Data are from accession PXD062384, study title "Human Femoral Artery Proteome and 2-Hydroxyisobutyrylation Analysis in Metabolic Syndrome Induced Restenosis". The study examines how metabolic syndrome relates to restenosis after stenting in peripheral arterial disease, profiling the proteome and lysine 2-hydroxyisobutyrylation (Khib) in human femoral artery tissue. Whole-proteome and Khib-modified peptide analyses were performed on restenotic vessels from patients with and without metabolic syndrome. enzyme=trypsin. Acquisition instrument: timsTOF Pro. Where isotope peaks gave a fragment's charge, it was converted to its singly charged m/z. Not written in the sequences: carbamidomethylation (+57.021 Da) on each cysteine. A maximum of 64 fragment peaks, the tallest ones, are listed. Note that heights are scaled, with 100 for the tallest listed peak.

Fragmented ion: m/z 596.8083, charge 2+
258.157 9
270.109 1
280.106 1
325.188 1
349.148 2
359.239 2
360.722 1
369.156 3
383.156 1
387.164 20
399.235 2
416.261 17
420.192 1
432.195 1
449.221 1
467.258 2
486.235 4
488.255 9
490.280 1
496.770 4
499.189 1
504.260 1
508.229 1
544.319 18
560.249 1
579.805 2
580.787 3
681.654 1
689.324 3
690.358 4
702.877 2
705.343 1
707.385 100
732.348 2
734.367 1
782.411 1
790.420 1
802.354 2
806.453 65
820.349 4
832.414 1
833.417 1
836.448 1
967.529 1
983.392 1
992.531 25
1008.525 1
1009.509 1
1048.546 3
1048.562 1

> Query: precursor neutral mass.
(m/z − 1.00728) × 2 = 1191.602 Da.

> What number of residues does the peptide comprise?
It contains 10 residues.

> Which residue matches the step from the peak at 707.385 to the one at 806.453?
The gap equals 99.068 and corresponds to valine (V), which has a residue mass of 99.068.

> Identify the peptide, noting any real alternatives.
AEWVYQGAIR
Probability correct: 99%

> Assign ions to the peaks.
707.385 → y6
806.453 → y7
992.531 → y8
387.164 → b3
544.319 → y5
416.261 → y4
488.255 → y8-NH3^2
486.235 → b4
496.770 → y8^2
690.358 → y6-NH3
369.156 → b3-H2O
349.148 → int. YQG
399.235 → y4-NH3
359.239 → y3
449.221 → int. WVY

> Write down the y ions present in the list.
y3, y4, y5, y6, y7 and y8.